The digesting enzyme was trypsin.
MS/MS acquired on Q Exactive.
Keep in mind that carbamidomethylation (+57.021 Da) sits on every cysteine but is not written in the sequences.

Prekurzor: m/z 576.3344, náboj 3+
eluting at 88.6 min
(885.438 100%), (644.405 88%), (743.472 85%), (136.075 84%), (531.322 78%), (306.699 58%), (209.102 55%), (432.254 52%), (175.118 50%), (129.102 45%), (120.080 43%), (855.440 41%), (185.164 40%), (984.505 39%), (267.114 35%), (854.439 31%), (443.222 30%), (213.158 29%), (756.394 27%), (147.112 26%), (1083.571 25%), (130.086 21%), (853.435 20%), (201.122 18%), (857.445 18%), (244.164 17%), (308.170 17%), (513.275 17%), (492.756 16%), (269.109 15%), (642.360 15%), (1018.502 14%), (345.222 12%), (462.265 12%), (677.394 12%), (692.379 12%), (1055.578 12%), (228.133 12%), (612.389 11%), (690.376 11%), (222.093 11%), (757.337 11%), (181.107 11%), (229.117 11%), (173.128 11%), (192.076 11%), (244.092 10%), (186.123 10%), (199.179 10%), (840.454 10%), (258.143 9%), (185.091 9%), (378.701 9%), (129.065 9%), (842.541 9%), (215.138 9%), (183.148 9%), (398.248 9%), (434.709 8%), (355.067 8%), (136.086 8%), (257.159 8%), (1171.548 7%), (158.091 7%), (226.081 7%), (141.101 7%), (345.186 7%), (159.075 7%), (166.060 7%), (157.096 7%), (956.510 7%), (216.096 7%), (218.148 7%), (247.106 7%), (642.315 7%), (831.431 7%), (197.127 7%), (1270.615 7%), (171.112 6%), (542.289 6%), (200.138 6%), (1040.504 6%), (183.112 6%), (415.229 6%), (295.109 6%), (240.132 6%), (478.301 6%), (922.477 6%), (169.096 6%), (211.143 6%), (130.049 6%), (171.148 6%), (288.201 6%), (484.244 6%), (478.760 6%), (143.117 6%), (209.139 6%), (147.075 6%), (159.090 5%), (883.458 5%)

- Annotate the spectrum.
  {"175.12": "y1", "345.22": "y3", "432.25": "y4", "531.32": "y5", "644.41": "y6", "743.47": "y7", "842.54": "y8", "345.19": "b3", "642.36": "b6", "756.39": "b7", "378.70": "b7^2", "885.44": "b8", "443.22": "b8^2", "984.51": "b9", "492.76": "b9^2", "1083.57": "b10", "542.29": "b10^2", "158.09": "y1-17", "257.16": "y2-17", "415.23": "y4-17", "434.71": "b8-17^2", "484.24": "b9-17^2", "857.45": "a8", "956.51": "a9", "1055.58": "a10", "240.13": "internal VSA-18", "258.14": "internal VSA"}

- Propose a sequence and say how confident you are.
  TSRPSLNEVVIVSAVR (firm)